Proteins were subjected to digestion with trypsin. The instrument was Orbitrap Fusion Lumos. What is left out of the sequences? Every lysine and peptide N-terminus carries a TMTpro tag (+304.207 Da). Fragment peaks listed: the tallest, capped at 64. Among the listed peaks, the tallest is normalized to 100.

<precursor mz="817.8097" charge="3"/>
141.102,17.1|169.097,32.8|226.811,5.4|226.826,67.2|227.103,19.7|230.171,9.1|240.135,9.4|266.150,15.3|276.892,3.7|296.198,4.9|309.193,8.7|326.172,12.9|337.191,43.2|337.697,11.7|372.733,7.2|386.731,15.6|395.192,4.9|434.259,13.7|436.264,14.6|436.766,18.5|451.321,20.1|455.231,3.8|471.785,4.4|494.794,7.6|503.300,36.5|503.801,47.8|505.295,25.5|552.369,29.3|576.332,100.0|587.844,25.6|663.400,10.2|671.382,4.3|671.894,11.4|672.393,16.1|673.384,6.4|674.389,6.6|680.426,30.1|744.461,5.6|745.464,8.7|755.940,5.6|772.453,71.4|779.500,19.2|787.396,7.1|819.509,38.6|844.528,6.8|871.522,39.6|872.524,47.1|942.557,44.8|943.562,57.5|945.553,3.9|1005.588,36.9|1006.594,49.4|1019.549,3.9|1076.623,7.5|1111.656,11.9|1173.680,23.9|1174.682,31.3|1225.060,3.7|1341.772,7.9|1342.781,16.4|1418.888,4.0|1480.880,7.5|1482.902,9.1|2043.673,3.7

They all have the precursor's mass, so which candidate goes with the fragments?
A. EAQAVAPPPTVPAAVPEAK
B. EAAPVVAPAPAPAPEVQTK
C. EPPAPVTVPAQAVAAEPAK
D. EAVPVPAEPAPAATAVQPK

B
Matched b and y ion counts: 4 for A, 17 for B, 2 for C and 3 for D.

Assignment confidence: 0.99
Fragment ions: internal AP-CO (141.102), internal AP (169.097), internal PE (227.103), internal AAP (240.135), internal PAP (266.150), internal PVV (296.198), internal PEV (326.172), internal PAPE (395.192), b1 (434.259), y1 (451.321), y6^2 (503.300), b2 (505.295), y2 (552.369), b3 (576.332), y3-NH3 (663.400), y10^2 (671.382), b4 (673.384), y3 (680.426), a5 (744.461), b5 (772.453), y4 (779.500), b6 (871.522), b7 (942.557), y6 (1005.588), y7 (1076.623), y8 (1173.680), y8 13C (1174.682), y10 (1341.772)